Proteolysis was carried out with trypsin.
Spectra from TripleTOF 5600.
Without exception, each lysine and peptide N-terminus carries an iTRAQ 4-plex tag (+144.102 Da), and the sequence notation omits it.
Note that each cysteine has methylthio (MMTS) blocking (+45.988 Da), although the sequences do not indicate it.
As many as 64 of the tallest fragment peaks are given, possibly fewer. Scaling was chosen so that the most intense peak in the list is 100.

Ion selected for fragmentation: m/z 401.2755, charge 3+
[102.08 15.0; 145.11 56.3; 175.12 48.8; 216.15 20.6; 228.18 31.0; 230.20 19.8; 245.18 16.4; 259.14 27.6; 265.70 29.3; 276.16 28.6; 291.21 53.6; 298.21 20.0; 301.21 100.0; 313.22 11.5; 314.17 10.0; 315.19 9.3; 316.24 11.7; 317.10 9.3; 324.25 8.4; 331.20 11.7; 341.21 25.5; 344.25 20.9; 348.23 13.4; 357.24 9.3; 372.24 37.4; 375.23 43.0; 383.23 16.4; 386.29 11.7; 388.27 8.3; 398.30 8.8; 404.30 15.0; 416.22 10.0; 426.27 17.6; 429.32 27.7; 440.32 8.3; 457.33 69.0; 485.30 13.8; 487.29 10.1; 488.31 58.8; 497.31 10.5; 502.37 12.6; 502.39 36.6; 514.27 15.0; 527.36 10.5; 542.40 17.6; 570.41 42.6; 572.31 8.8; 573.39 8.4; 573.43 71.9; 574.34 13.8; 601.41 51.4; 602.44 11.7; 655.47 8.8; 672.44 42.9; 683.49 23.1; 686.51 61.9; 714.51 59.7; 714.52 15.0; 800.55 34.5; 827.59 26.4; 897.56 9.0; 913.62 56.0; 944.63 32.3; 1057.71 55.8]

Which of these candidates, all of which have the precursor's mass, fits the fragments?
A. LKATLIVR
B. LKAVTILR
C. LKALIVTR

Choice C, LKALIVTR. Count the b and y ions that match: 6 for A, 6 for B and 11 for C.

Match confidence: confident, 99%
Ion assignments: y1+ (175.12); y2+ (276.16); y3+ (375.23); y4+ (488.31); y5+ (601.41); y5++ (301.21); y6+ (672.44); y7+ (944.63); b2++ (265.70); b4+ (714.51); b5+ (827.59); y2-NH3+ (259.14); a1+ (230.20); a2+ (502.39); a3+ (573.43); internal ALI (298.21); internal KAL (457.33); internal KALI (570.41); cleaved tag (145.11)